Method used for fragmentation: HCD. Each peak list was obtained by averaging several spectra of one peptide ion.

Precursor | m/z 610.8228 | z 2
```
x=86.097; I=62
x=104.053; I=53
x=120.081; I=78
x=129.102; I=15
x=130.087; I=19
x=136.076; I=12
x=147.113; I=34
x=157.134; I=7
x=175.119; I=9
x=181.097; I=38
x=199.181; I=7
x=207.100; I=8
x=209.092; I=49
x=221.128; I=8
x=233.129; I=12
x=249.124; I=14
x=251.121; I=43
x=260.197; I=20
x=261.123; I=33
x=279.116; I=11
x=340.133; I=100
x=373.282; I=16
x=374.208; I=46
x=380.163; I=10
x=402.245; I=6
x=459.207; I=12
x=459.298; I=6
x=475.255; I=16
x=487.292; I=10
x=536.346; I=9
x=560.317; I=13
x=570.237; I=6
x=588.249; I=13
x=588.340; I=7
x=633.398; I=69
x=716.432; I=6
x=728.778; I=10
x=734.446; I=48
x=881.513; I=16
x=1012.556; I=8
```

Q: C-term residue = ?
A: K = lysine.

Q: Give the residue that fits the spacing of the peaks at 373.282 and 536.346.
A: gap=163.064; residue=tyrosine (Y); residue mass=163.063

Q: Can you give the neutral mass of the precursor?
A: 1219.631 Da = 2 × (m/z − 1.00728).

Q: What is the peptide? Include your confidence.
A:
1. Q[Gln->pyro-Glu]PMFTPYLIK: almost certain

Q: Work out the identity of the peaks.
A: 86.097 (imm(L/I)), 104.053 (imm(M)), 120.081 (imm(F)), 129.102 (y1-H2O), 130.087 (y1-NH3), 136.076 (imm(Y)), 147.113 (y1), 181.097 (a2), 209.092 (b2), 221.128 (int. FT-CO), 233.129 (int. PY-CO), 249.124 (int. FT), 251.121 (int. MF-CO), 260.197 (y2), 261.123 (int. PY), 279.116 (int. MF), 340.133 (b3), 373.282 (y3), 374.208 (int. PYL), 380.163 (int. MFT), 475.255 (int. TPYL), 487.292 (int. PYLI), 536.346 (y4), 570.237 (b5-H2O), 588.249 (b5), 633.398 (y5), 716.432 (y6-H2O), 734.446 (y6), 881.513 (y7), 1012.556 (y8)